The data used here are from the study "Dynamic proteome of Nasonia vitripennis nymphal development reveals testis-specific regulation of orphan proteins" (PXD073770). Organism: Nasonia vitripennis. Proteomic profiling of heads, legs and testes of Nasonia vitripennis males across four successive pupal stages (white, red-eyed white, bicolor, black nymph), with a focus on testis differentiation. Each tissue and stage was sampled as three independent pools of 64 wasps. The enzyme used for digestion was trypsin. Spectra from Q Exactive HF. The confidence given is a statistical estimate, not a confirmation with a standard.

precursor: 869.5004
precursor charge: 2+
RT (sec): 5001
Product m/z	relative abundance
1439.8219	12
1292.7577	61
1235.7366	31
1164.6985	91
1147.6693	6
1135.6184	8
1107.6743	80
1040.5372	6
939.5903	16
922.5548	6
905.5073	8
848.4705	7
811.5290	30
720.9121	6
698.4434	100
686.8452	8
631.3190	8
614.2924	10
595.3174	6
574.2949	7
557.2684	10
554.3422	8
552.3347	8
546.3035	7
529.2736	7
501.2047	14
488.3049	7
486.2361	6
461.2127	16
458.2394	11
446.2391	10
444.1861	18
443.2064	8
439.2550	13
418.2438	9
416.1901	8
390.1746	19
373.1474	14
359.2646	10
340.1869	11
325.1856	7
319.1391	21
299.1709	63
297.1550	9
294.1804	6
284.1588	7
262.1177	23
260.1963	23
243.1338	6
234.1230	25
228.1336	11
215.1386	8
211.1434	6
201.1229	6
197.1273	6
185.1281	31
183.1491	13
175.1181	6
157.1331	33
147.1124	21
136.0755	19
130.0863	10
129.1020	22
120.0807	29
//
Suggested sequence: AINFGAGPAQLPLEVLK
ID confidence: 0.99
Also possible: none in contention
PTMs: none
Elemental formula: C81H132N20O22
Calculated mass: 1736.9825 Da
Precursor mass error: +2.2 ppm
Intensity explained: 82%
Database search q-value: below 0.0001
From protein: phosphoserine transaminase (100116064, A0A7M7LLB6)
Position in protein: 9-25
Species: Nasonia vitripennis
Neutral mass: 1736.986 Da
Order taken from the database: A1-I2, P8-A9, P12-L13
Matched peaks:
120.0807 → imm. F
129.1020 → y1-H2O
130.0863 → y1-NH3
147.1124 → y1
157.1331 → a2
183.1491 → int LP-CO
185.1281 → b2
211.1434 → int LP
215.1386 → int LE-CO
228.1336 → int IN
234.1230 → int NF-CO
243.1338 → int LE
260.1963 → y2
262.1177 → int NF
297.1550 → int PAQ
299.1709 → b3
319.1391 → int NFG
340.1869 → int PLE
359.2646 → y3
390.1746 → int NFGA
418.2438 → a4
439.2550 → int PLEV
446.2391 → b4
486.2361 → b5-NH3
488.3049 → y4
546.3035 → a6
552.3347 → int PLEVL
554.3422 → y10^2+
557.2684 → b6-NH3
574.2949 → b6
614.2924 → b7-NH3
631.3190 → b7
698.4434 → y6
811.5290 → y7
922.5548 → y8-NH3
939.5903 → y8
1107.6743 → y10
1147.6693 → y11-NH3
1164.6985 → y11
1235.7366 → y12
1292.7577 → y13
1439.8219 → y14